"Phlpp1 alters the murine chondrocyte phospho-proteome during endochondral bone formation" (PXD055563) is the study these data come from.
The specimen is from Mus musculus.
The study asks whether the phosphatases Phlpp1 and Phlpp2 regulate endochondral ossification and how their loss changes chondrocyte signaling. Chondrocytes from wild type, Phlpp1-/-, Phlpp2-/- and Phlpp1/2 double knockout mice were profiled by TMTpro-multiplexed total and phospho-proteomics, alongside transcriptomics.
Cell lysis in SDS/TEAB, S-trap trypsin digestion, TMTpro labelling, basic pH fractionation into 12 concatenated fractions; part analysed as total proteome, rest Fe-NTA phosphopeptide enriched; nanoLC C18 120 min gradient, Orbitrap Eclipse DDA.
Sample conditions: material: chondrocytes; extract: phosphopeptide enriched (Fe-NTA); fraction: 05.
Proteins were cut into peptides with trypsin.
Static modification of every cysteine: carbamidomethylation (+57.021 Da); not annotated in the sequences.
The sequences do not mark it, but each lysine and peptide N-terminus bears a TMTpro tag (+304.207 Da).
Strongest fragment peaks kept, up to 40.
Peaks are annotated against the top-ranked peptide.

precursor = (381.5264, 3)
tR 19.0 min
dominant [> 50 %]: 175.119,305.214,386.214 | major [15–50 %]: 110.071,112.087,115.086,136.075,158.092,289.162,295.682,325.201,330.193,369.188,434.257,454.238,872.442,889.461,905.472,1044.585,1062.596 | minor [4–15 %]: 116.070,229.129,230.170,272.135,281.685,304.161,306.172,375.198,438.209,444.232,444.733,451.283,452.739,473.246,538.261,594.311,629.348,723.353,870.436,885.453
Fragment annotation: 175.119: y(1), 289.162: y(3), 386.214: y(4), 434.257: b(1), 295.682: b(2)++, 158.092: y(1)-NH3, 272.135: y(3)-NH3, 369.188: y(4)-NH3, 306.172: y(6)-H3PO4++, 330.193: b(3)-H3PO4++, 112.087: Imm-R-NH3, 305.214: whole tag
Peptide candidates:
1. ERS(+79.97)PGGR, 99%
Mass error: +0.7 ppm
Precursor neutral mass: 1141.557 Da
Residues whose order the peaks leave open: none